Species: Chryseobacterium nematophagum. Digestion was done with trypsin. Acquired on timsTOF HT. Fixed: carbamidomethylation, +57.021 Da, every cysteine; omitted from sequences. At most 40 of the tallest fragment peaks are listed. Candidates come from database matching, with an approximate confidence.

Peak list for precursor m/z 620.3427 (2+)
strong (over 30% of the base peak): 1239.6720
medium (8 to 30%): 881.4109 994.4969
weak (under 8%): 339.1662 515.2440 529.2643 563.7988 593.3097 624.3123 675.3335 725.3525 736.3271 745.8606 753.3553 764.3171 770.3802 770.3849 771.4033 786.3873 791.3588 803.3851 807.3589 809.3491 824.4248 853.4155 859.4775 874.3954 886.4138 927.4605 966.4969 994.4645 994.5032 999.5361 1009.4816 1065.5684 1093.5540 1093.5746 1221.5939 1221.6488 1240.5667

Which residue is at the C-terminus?
K (lysine).

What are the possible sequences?
[Gln->pyro-Glu]-QLNEREQLVK, probability 99%

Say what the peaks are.
- b3, 339.1662
- b5, 624.3123
- b6, 753.3553
- b7, 881.4109
- b8, 994.4969
- b9, 1093.5540
- b6-NH3, 736.3271
- a7, 853.4155
- a8, 966.4969
- a9, 1065.5684
- prec, 1239.6720